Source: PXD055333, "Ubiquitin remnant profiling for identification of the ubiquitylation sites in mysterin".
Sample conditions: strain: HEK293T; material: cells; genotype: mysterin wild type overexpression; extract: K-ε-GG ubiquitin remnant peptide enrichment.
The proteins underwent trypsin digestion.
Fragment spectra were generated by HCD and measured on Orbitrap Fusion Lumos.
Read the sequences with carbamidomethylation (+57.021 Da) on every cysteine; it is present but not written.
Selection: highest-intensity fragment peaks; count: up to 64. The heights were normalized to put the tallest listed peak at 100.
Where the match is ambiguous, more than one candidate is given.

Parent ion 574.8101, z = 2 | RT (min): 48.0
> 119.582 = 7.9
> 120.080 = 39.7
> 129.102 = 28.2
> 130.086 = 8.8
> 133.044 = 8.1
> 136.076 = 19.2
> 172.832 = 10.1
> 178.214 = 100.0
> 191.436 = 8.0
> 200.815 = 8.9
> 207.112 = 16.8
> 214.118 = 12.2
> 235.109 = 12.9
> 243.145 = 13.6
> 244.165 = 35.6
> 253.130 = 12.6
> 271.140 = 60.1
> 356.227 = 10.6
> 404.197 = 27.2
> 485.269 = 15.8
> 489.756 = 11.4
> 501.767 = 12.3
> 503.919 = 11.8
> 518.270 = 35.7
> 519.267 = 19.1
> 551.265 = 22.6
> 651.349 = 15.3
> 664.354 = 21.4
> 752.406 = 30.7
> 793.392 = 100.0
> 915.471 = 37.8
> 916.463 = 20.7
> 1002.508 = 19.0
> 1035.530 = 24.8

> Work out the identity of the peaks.
244.17: y2 +PK, 404.20: y3 +C, 551.27: y4 +F, 664.35: y5 +I, 793.39: y6 +E, 1035.53: y7 +K[GG], 518.27: y7++, 356.23: b2 +IK[GG], 485.27: b3 +E, 1002.51: b7, 501.77: b7++, 129.10: y1-H2O, 130.09: y1-NH3, 120.08: imm(F), 133.04: imm(C(cam))

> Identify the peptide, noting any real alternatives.
IK[GG]EIFCPK (prob. 99%)

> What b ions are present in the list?
b2, b3 and b7.